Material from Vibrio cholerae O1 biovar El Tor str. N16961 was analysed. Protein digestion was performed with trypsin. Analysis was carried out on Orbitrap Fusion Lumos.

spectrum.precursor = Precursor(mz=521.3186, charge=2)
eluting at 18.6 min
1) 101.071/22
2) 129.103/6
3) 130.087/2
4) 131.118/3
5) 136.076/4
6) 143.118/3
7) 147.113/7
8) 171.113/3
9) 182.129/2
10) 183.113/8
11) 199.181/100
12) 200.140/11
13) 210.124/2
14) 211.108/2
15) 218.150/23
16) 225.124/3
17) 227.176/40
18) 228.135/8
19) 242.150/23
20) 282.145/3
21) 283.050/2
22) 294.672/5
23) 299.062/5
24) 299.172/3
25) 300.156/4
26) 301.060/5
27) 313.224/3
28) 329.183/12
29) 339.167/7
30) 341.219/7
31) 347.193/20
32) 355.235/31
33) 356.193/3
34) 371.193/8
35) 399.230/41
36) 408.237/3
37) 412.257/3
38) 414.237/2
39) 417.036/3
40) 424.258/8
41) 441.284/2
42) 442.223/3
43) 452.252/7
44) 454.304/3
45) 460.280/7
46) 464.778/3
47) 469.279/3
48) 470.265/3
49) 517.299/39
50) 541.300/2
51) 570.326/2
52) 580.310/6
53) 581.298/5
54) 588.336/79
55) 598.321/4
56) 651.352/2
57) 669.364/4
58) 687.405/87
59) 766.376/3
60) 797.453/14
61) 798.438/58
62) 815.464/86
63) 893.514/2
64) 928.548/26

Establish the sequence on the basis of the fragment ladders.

Neutral precursor mass: 1040.623 Da, from m/z 521.3186 at charge 2+.

Take water plus a proton (19.018) as the start and read the y series from the C-terminus:
y1 147.113: +128.095 = K
y2 218.150: +71.037 = A
y3 347.193: +129.043 = E
y4 460.280: +113.087 = L/I
y5 517.299: +57.019 = G
y6 588.336: +71.037 = A
y7 687.405: +99.069 = V
y8 815.464: +128.059 = Q
y9 928.548: +113.084 = L/I
Intact peptide (MH+) less the final y ion: 113.08 = L/I

b series, N-terminal residue first, counted from a proton (1.007):
b2 227.176: +226.169 = perhaps L/I + L/I
b3 355.235: +128.059 = Q
b4 454.304: +99.069 = V

Match: ILQVAGIEAK, calculated mass 1040.623 Da. Telling L from I takes more than these masses.

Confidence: 99%
Fragment annotation:
- y1, 147.113
- y2, 218.150
- y3, 347.193
- y4, 460.280
- y5, 517.299
- y6, 588.336
- y6++, 294.672
- y7, 687.405
- y8, 815.464
- y8++, 408.237
- y9, 928.548
- y9++, 464.778
- b2, 227.176
- b3, 355.235
- b4, 454.304
- y1-H2O, 129.103
- y1-NH3, 130.087
- y2-H2O, 200.140
- y3-H2O, 329.183
- y6-H2O, 570.326
- y8-H2O, 797.453
- y8-NH3, 798.438
- y8-H2O++, 399.230
- a2, 199.181
- int. VA-CO, 143.118
- int. VA, 171.113
- int. QV, 228.135
- int. LQ, 242.150
- int. GIE-H2O, 282.145
- int. QVA, 299.172
- int. GIE, 300.156
- int. LQV, 341.219
- int. QVAG, 356.193
- int. AGIE, 371.193
- int. LQVA, 412.257
- Imm-Q, 101.071